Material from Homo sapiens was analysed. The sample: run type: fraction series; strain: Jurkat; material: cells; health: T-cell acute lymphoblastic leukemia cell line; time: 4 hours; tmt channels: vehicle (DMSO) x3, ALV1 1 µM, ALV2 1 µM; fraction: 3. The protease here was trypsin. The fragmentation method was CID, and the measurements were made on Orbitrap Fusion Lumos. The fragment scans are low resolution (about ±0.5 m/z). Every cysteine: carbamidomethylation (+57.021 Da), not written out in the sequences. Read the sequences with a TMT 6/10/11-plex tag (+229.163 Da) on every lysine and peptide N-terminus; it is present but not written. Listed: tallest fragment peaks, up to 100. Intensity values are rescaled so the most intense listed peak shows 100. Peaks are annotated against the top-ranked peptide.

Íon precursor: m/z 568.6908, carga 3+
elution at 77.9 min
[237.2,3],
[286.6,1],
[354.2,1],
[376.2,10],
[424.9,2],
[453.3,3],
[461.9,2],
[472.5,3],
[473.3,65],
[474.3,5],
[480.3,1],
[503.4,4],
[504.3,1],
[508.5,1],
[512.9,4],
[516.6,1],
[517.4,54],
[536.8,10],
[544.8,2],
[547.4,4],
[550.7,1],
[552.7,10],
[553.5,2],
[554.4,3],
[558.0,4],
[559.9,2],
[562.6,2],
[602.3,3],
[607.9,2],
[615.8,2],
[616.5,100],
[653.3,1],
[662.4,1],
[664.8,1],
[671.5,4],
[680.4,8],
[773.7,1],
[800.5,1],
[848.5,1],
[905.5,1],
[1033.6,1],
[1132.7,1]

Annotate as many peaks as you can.
376.2 y1; 473.3 y2; 237.2 y2 2+; 671.5 y4; 512.9 y8 2+; 680.4 b4; 848.5 b6; 424.9 b6 2+; 453.3 b7 2+; 517.4 b8 2+; 616.5 b10 2+; 554.4 y3-H2O; 558.0 b9-H2O 2+; 474.3 y2 13C

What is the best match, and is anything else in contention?
HLSLPAGQVVPK
Estimated confidence: almost certain, 99%

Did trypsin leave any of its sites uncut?
No missed sites.